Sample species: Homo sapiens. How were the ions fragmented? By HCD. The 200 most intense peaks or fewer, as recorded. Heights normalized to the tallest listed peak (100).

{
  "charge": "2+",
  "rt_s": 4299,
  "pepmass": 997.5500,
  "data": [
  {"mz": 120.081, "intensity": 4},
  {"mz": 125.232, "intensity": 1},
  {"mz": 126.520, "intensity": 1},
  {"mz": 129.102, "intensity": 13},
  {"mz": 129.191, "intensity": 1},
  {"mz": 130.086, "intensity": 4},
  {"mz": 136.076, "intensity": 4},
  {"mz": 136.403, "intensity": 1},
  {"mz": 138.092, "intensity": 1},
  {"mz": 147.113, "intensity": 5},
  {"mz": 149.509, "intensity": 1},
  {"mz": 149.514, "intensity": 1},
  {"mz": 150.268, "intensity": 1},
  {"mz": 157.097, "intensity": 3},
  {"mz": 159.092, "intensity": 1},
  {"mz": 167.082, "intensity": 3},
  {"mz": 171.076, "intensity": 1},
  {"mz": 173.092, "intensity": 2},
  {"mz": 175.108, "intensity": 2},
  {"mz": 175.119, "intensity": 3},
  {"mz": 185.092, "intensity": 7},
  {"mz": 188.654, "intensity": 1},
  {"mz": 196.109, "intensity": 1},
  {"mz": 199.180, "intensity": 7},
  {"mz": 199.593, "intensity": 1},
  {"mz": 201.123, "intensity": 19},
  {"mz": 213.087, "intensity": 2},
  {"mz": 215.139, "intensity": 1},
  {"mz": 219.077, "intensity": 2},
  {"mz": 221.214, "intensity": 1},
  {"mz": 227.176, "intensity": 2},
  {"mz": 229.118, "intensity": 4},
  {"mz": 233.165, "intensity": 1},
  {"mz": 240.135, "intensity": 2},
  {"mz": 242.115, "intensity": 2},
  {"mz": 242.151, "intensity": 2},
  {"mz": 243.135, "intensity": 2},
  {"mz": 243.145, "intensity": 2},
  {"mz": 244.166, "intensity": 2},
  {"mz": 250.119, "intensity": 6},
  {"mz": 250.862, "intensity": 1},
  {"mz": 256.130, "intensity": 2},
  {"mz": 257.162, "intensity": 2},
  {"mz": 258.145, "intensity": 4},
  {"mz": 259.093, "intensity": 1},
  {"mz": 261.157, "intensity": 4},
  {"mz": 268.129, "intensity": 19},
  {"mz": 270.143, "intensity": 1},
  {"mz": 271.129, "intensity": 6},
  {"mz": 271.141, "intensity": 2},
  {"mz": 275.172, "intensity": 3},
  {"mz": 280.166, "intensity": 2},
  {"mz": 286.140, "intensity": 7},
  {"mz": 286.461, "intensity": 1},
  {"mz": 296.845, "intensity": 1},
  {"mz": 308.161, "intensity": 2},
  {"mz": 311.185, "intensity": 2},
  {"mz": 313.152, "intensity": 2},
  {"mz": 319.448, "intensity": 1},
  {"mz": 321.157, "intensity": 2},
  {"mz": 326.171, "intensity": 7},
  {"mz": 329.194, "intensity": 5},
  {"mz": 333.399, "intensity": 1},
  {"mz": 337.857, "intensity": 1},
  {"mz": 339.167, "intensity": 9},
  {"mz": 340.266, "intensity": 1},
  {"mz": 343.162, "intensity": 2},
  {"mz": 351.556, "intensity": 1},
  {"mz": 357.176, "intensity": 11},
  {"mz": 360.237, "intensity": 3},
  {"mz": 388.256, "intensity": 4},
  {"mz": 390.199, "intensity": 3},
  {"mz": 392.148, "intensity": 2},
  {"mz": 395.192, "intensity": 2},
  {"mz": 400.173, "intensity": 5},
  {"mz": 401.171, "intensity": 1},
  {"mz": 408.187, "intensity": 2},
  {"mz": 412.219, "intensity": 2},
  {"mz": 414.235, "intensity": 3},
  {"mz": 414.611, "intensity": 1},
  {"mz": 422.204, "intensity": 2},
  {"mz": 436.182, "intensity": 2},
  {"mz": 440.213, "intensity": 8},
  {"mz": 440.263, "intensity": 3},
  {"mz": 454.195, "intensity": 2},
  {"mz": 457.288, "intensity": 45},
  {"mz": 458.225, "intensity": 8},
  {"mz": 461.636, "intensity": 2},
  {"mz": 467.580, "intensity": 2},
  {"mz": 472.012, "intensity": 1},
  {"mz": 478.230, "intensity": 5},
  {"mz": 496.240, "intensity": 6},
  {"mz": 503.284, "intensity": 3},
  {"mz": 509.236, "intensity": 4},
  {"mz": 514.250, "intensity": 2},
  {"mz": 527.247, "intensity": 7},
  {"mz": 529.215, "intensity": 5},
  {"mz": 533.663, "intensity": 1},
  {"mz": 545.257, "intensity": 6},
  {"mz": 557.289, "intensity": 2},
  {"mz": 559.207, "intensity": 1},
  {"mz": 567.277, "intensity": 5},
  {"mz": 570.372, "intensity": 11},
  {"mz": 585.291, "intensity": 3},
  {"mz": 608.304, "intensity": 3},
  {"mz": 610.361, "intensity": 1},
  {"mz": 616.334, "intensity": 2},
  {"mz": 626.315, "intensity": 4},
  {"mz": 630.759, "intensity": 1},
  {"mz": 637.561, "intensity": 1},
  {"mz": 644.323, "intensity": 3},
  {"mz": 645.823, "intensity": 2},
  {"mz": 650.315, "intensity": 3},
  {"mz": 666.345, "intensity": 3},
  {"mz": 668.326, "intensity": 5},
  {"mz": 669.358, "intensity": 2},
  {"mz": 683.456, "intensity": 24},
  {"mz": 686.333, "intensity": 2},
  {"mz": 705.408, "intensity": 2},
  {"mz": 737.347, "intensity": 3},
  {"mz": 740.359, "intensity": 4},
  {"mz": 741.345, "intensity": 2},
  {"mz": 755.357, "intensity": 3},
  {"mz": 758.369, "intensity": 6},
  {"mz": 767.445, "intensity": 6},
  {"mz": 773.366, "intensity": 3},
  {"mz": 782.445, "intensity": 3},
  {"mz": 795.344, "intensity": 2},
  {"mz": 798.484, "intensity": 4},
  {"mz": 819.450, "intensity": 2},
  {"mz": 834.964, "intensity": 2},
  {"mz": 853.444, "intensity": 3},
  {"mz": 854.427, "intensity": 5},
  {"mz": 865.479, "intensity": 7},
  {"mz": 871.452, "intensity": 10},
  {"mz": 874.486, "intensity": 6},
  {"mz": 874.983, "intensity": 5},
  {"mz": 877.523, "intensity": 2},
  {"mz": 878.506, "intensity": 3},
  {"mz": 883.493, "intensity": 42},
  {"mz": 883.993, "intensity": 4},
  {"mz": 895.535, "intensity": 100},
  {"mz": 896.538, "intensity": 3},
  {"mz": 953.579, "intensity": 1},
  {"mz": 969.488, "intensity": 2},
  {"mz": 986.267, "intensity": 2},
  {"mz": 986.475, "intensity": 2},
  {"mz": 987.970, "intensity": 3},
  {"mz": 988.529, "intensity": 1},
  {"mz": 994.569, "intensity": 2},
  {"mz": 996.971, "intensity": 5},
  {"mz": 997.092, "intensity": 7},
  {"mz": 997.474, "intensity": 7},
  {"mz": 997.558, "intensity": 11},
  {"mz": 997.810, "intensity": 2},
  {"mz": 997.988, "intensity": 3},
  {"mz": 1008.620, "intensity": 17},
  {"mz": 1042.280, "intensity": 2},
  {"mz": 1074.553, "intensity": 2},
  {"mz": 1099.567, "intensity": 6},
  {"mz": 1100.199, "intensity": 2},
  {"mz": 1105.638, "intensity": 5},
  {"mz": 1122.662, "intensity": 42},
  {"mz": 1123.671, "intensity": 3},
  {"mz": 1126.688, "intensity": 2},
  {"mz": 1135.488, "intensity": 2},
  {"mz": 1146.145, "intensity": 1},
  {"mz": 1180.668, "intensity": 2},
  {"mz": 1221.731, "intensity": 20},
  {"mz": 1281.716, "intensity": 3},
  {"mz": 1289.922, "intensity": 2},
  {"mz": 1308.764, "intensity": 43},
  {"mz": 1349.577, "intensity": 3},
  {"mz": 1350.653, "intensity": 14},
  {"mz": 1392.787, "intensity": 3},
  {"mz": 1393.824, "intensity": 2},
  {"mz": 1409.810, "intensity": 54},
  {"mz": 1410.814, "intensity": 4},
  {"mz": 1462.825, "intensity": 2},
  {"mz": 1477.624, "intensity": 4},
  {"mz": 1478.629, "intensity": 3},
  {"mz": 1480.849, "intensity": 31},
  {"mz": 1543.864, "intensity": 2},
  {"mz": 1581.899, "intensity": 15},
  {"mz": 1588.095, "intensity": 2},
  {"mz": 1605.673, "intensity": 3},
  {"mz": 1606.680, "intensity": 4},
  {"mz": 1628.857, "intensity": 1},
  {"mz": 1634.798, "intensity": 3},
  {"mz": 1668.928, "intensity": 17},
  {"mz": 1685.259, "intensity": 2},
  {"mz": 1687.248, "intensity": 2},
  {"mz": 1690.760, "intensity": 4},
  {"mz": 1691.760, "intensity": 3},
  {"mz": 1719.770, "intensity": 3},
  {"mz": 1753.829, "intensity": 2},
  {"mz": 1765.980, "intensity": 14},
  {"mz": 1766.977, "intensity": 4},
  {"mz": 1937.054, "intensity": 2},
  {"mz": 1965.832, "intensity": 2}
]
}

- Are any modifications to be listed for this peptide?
  No modifications to list.

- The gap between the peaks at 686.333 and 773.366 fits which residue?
  Delta = 87.033; match: serine (S) (residue mass 87.032).

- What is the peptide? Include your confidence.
  DLPSTATSVNIPDLLPGRK
Estimated confidence: 0.99
Runners-up: -

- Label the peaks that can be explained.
    129.102 y1-H2O
  130.086 y1-NH3
  147.113 y1
  157.097 internal PS-CO
  167.082 internal PS-H2O
  173.092 internal TA
  185.092 internal PS
  199.180 internal LL-CO
  201.123 a2
  213.087 internal PD
  227.176 internal LL
  229.118 b2
  268.129 internal PST-H2O
  286.140 internal PST
  308.161 b3-H2O
  311.185 internal PGR
  326.171 b3
  357.176 internal PSTA
  360.237 y3
  395.192 b4-H2O
  414.235 internal SVNI
  440.213 internal NIPD
  440.263 y4-NH3
  457.288 y4
  458.225 internal PSTAT
  496.240 b5-H2O
  514.250 b5
  545.257 internal PSTATS
  557.289 a6
  567.277 b6-H2O
  570.372 y5
  585.291 b6
  668.326 b7-H2O
  683.456 y6
  686.333 b7
  705.408 y13^2
  755.357 b8-H2O
  773.366 b8
  782.445 y15-H2O^2
  798.484 y7
  834.964 y16^2
  854.427 b9-H2O
  874.486 y17-H2O^2
  874.983 y17-H2O^2 M+1
  877.523 y8-H2O
  878.506 y8-NH3
  883.493 y17^2
  883.993 y17^2 M+1
  895.535 y8
  896.538 y8 M+1
  986.475 b10
  1008.620 y9
  1099.567 b11
  1105.638 y10-NH3
  1122.662 y10
  1123.671 y10 M+1
  1221.731 y11
  1308.764 y12
  1392.787 y13-NH3
  1409.810 y13
  1410.814 y13 M+1
  1462.825 y14-H2O
  1480.849 y14
  1581.899 y15
  1668.928 y16
  1765.980 y17
  1766.977 y17 M+1